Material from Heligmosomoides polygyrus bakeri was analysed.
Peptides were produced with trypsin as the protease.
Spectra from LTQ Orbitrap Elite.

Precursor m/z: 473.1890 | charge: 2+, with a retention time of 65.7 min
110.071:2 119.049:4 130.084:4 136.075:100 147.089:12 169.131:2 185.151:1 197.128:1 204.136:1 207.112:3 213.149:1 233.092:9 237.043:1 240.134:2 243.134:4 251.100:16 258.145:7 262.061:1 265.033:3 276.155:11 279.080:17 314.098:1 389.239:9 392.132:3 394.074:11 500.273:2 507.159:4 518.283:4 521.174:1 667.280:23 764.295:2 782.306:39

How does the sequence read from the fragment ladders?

The precursor is at m/z 473.1890, its charge is 2+, and its neutral mass is 944.363 Da.

Take water plus a proton (19.018) as the start and read the y series from the C-terminus:
y2 276.155: +257.137 = a gap that fits E + K, or R + T (order open)
y3 389.239: +113.084 = L/I
y4 518.283: +129.044 = E
y5 667.280: +148.997 = C(+45.99)
y6 782.306: +115.026 = D
The last y ion falls 163.06 short of MH+, which corresponds to Y

The steps fix YDC(mmts)EL(257.137 Da), where a mass stands for residues that they leave open. Mass does not tell L from I, so L stands for either.

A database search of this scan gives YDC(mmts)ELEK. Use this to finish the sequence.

EK accounts for the 257.137 gap (calc. 257.138).
The peptide's calculated mass is 944.362 Da.

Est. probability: 99%
Ion assignments: [(276.155, "y2"), (389.239, "y3"), (518.283, "y4"), (667.280, "y5"), (782.306, "y6"), (130.084, "y1-NH3"), (258.145, "y2-H2O"), (500.273, "y4-H2O"), (764.295, "y6-H2O"), (251.100, "a2"), (243.134, "EL internal"), (265.033, "DC(mmts) internal"), (392.132, "C(mmts)EL internal"), (394.074, "DC(mmts)E internal"), (507.159, "DC(mmts)EL internal"), (521.174, "C(mmts)ELE internal"), (136.075, "imm Y")]